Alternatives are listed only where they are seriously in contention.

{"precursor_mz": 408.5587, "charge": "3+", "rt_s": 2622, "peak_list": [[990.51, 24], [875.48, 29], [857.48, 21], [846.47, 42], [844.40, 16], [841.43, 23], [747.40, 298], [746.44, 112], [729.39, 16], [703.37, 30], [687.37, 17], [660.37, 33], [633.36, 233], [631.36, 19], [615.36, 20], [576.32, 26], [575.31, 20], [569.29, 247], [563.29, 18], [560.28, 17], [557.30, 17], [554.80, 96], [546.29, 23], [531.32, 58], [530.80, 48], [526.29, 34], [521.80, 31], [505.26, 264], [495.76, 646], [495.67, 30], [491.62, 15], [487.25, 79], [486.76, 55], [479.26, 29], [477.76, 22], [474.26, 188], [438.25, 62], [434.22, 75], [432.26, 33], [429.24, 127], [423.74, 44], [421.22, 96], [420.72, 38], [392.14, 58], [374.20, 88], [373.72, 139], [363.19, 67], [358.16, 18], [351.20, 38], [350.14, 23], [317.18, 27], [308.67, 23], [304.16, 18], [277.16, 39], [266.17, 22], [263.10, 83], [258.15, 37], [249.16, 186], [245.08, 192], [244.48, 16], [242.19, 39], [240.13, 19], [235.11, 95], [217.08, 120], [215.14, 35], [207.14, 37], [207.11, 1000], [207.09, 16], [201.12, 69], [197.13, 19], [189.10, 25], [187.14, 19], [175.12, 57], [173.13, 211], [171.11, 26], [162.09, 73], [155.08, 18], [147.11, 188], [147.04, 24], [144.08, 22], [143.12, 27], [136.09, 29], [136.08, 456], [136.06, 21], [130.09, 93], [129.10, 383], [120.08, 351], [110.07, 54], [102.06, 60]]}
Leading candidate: YLTVSEVKER 0.99
Mods: none; Molecular formula: C54H90N14O18; Precursor error: -1.2 ppm; Explained intensity: 21%; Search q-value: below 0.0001
Peak labels:
immonium E: 102.06
immonium Y: 136.08
y1: 175.12
a2: 249.16
y4^2: 266.17
b2: 277.16
y2: 304.16
y6^2: 374.20
y7^2: 423.74
y3: 432.26
y8^2: 474.26
y9-H2O^2: 521.80
y9^2: 530.80
b5-H2O: 546.29
y5: 660.37
y6-H2O: 729.39
y6: 747.40
y7: 846.47
Further peaks fit a co-eluting peptide: SFDELKAASEK, 3+, precursor 408.88. Ions: y1 147.11, b2 235.11, b3 350.14, y3 363.19, y4 434.22, y5 505.26, y6 633.36, y7 746.44, y8 875.48, y9 990.51

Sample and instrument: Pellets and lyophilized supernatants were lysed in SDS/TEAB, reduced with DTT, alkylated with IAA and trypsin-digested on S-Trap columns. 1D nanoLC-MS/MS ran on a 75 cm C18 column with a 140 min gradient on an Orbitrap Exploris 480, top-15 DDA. The enzyme used for digestion was trypsin. Setup: Orbitrap Exploris 480, HCD.